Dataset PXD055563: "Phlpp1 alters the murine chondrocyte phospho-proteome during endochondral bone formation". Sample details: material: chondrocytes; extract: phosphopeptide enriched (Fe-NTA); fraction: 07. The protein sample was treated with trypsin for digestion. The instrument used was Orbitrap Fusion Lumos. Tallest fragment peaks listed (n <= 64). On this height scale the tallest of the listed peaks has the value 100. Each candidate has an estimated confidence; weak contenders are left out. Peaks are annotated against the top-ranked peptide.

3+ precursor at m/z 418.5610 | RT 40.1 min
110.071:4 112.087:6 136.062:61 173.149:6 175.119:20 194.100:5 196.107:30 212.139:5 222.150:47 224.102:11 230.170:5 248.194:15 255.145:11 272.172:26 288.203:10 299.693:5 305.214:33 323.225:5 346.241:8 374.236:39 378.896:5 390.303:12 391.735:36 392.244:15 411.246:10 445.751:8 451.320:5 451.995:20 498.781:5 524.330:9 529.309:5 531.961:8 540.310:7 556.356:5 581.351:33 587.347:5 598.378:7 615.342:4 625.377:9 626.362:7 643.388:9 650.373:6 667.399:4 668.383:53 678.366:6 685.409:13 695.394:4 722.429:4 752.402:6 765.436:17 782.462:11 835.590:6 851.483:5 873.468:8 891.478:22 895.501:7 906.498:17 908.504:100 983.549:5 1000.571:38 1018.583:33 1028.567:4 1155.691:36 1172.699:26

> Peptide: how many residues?
A total of 8 residues.

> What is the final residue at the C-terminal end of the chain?
Arginine (R).

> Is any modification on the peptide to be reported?
Yes, it bears a TMTpro tag on the N-terminus and phosphorylation on S1.

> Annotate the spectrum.
y1 +R 175.119, y2 +P 272.172, y5 +GLR 598.378, y5++ 299.693, y6 +S 685.409, y7 +P 782.462, y7++ 391.735, y2-NH3 255.145, y3-NH3 411.246, y4-NH3 524.330, y5-NH3 581.351, y6-H2O 667.399, y6-NH3 668.383, y7-NH3 765.436, b4-H3PO4 615.342, Imm-R-NH3 112.087, intact tag 305.214

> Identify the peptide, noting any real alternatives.
- (tmtpro)-S(ph)PSGLRPR (99%)

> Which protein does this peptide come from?
Tuberin (Tsc2, Q61037), residues 1455 to 1462.